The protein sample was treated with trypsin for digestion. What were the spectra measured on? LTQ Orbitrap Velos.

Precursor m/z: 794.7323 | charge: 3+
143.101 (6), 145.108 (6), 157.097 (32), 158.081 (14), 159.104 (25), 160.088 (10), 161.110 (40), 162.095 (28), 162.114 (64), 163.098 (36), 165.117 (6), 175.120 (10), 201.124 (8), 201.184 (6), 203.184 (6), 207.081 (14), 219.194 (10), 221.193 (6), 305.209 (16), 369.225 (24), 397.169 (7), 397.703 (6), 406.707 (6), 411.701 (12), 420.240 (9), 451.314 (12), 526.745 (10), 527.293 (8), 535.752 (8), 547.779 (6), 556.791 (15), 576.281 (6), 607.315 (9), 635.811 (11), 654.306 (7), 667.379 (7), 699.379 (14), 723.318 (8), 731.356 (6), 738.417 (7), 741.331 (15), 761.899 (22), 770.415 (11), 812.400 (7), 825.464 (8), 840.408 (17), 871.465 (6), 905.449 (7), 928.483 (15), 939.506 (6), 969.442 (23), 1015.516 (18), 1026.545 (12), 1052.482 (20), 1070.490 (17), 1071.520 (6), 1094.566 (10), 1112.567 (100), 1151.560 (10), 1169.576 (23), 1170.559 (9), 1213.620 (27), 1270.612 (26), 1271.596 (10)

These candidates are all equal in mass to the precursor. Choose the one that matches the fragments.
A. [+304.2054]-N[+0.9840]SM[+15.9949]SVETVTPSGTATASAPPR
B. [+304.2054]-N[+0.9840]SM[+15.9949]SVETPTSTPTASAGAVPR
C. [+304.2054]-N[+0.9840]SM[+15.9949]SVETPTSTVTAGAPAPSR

A
The matched b and y ions number 20 for A, 7 for B and 8 for C.

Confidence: 99%
Assigned peaks:
y12: 1112.567
y13: 1213.620
b9: 1270.612
y3: 369.225
b6: 969.442
b8: 1169.576
b7-H2O: 1052.482
y11: 1015.516
b5: 840.408
b7: 1070.490
y10: 928.483
y12 2+: 556.791
b4: 741.331
y7: 699.379
y8: 770.415
b8-H2O: 1151.560
y12-H2O: 1094.566
y1: 175.120
b1: 420.240
y13 2+: 607.315
y5: 527.293
internal TV: 201.124
b6-CH4SO: 905.449
b3: 654.306
y12-H2O 2+: 547.779
y9: 871.465